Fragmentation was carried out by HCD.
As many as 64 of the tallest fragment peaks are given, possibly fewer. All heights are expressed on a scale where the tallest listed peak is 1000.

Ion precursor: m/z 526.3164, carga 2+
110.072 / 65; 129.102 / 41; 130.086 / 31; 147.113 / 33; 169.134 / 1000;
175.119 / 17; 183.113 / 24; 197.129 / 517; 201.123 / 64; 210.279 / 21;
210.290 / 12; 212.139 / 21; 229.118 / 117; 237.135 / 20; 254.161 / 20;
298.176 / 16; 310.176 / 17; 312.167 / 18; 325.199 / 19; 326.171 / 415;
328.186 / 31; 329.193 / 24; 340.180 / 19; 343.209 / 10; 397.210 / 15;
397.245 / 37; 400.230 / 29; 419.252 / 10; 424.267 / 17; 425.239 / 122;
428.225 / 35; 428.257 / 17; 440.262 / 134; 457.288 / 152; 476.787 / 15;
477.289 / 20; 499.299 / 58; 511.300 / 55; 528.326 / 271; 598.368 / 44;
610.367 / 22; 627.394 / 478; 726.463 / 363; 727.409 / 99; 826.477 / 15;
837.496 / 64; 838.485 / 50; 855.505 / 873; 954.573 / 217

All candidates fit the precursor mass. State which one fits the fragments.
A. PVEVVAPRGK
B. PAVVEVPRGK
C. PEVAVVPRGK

Choice A, PVEVVAPRGK.

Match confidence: firm
Identified fragments:
y1-H2O: 129.102
y1-NH3: 130.086
y1: 147.113
a2: 169.134
b2: 197.129
internal VE-CO: 201.123
internal VE: 229.118
internal PR: 254.161
a3: 298.176
internal VEV-H2O: 310.176
internal APR: 325.199
b3: 326.171
internal VEV: 328.186
y3-NH3: 343.209
a4: 397.245
y8-H2O 2+: 419.252
internal VAPR: 424.267
b4: 425.239
y8 2+: 428.257
y4-NH3: 440.262
y4: 457.288
y5-NH3: 511.300
y5: 528.326
y6-NH3: 610.367
y6: 627.394
y7: 726.463
y8-H2O: 837.496
y8-NH3: 838.485
y8: 855.505
y9: 954.573